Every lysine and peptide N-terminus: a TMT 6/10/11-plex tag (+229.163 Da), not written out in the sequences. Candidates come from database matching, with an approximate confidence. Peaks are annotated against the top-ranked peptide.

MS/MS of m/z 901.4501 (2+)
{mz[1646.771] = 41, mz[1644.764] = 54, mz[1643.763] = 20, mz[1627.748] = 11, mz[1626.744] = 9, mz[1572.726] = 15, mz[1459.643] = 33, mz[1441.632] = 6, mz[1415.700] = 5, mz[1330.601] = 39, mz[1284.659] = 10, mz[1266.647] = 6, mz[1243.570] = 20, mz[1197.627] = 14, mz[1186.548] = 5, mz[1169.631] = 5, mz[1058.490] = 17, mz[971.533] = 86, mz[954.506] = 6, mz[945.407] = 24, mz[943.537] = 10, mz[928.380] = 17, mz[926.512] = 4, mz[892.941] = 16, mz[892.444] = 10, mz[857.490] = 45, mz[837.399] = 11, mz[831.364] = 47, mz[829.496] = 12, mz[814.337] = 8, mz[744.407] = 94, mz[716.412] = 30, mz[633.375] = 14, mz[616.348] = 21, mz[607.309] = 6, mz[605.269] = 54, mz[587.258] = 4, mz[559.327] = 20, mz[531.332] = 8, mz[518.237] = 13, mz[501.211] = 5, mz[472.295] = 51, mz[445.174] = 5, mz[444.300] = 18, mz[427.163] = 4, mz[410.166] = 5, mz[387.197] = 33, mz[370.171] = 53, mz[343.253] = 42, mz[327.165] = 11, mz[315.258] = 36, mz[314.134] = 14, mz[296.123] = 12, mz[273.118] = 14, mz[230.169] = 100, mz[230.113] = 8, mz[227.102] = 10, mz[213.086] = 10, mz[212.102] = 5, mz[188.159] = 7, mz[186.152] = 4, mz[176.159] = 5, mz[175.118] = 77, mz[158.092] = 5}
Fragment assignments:
ion	m/z
y1 +R	175.118
y3 +PD	387.197
y4 +M	518.237
y5 +S	605.269
y7 +PE	831.364
y8 +N	945.407
y9 +I	1058.490
y10 +Q	1186.548
y11 +G	1243.570
y12 +S	1330.601
y13 +E	1459.643
b1 +L	343.253
b2 +E	472.295
b3 +S	559.327
b4 +G	616.348
b5 +Q	744.407
b6 +I	857.490
b7 +N	971.533
b9 +PE	1197.627
b10 +S	1284.659
b11 +M	1415.700
y1-NH3	158.092
y2-NH3	273.118
y3-NH3	370.171
y4-NH3	501.211
y5-H2O	587.258
y7-NH3	814.337
y8-NH3	928.380
y13-H2O	1441.632
b7-NH3	954.506
b10-H2O	1266.647
a1	315.258
a2	444.300
a3	531.332
a5	716.412
a6	829.496
a7	943.537
a9	1169.631
precursor-H2O(2+)	892.444
precursor-NH3(2+)	892.941
internal-NP	212.102
internal-PD	213.086
internal-PE	227.102
internal-PES-H2O	296.123
internal-PES	314.134
internal-PESM	445.174
intact tag	230.169
Shortlist:
  LESGQINPESMPDR [0.99]
Modified residues: only the fixed ones; Monoisotopic mass: 1800.8879 Da; Intensity explained: 84%; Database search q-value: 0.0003; Protein: JIL-1 anchoring and stabilizing protein, isoform A (Jasper, Q9VAA9); Taxon: Drosophila melanogaster; Order taken from the database: P8-E9, P12-D13

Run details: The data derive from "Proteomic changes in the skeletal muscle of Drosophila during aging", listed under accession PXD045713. The sample material stems from Drosophila melanogaster. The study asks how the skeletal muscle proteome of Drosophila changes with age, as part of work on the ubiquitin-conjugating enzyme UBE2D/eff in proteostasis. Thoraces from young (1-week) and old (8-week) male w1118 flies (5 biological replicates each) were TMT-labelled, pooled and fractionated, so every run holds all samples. Sample conditions: run type: fraction series; strain: w1118; material: thorax (skeletal muscle), male; mixed conditions: age 1 week and 8 weeks; fraction: 4. The sample was digested using trypsin. MS2 spectra: HCD, acquired on Orbitrap Fusion.